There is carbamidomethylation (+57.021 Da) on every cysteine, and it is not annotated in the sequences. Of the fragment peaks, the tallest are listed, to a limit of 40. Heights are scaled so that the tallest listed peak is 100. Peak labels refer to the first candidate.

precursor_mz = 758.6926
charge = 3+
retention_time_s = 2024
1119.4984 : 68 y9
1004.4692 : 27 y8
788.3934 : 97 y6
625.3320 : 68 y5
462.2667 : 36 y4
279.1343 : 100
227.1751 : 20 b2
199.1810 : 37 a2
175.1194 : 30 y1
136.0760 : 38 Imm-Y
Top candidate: LITLHDM[Oxidation]ESVDSEYYSSLR
Posterior probability: 90%
Competing matches: none in contention
Elemental formula: C98H152N24O36S; Calculated monoisotopic mass: 2273.0522 Da; Precursor error: +1.7 ppm; Share of listed intensity explained: 81%; Backbone bonds with an ion: 7 of 18; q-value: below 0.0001

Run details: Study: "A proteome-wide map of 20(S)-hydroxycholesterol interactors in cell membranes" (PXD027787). The sample analysed here came from Mus musculus. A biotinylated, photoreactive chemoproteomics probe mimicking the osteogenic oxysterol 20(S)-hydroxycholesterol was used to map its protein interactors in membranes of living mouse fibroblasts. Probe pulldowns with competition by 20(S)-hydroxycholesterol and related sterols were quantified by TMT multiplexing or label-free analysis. Sample details: strain: NIH3T3; material: cell lysate; extract: biotinylated 20(S)-hydroxycholesterol probe pulldown. The enzyme used for digestion was trypsin. Fragmentation: HCD.